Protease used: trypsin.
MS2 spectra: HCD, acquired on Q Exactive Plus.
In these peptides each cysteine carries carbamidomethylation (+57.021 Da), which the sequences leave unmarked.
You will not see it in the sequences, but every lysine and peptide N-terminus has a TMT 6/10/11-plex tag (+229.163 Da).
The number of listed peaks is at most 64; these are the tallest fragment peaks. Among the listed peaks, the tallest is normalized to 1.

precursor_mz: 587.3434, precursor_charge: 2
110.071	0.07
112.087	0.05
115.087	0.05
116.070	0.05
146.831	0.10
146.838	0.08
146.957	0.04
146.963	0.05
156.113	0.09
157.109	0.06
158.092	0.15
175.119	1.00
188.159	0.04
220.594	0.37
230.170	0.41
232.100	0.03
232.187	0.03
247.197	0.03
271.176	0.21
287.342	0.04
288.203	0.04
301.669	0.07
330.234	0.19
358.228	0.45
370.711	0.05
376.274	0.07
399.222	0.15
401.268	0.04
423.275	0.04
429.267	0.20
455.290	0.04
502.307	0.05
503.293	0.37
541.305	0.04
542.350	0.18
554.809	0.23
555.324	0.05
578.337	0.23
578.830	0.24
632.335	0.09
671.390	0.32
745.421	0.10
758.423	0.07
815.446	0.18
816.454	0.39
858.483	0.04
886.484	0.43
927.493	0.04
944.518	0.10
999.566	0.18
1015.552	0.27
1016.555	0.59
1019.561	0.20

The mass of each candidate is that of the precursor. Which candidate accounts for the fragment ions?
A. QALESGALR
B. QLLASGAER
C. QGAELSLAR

A, peptide QALESGALR.

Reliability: 0.99
Ion assignments: 175.12: y1, 288.20: y2, 503.29: y5, 632.34: y6, 745.42: y7, 816.45: y8, 358.23: b1, 429.27: b2, 542.35: b3, 671.39: b4, 758.42: b5, 815.45: b6, 886.48: b7, 999.57: b8, 157.11: y1-H2O, 158.09: y1-NH3, 271.18: y2-NH3, 330.23: a1, 401.27: a2, 858.48: a7, 578.34: parent-H2O^2, 578.83: parent-NH3^2, 112.09: Imm-R-NH3, 230.17: cleaved tag